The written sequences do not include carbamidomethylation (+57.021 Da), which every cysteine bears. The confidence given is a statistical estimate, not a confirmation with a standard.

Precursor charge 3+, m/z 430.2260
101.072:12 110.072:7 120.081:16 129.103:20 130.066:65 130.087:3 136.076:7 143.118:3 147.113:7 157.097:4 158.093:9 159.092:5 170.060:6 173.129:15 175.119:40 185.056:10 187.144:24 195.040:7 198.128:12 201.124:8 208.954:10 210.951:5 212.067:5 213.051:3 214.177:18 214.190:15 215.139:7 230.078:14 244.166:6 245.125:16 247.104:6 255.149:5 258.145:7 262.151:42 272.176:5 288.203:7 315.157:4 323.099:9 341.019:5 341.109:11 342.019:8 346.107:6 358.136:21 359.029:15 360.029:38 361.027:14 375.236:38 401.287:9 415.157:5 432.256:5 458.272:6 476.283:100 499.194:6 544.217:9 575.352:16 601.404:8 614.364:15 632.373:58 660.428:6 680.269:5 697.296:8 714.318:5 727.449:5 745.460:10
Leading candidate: DNQWLGVTLSR
How sure: confident
PTMs: none | Monoisotopic mass: 1287.6571 Da | Explained intensity: 60% | Cleavages seen: 9 of 10 | Source protein: Integrin alpha-4 (ITGA4, P13612) | Species: Homo sapiens | Order not fixed by the main ion series: D1-N2
Peaks accounted for: 101.072 [Q immonium]; 129.103 [int GV-CO]; 157.097 [int GV]; 158.093 [y1-NH3]; 159.092 [W immonium]; 173.129 [int VT-CO]; 175.119 [y1]; 187.144 [int TL-CO]; 201.124 [int VT]; 212.067 [b2-H2O]; 213.051 [b2-NH3]; 215.139 [int TL]; 230.078 [b2]; 245.125 [y2-NH3]; 258.145 [int GVT]; 262.151 [y2]; 341.109 [b3-NH3]; 358.136 [b3]; 375.236 [y3]; 458.272 [y4-H2O]; 476.283 [y4]; 544.217 [b4]; 575.352 [y5]; 614.364 [y6-H2O]; 632.373 [y6]; 697.296 [b6-NH3]; 714.318 [b6]; 727.449 [y7-H2O]; 745.460 [y7]

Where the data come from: The sample: material: SDS-PAGE gel band of immunoprecipitate; treatment: immunoprecipitation with monoclonal antibody; extract: antibody pull-down, in-gel digest. Cleaved with trypsin. The method of fragmentation was HCD.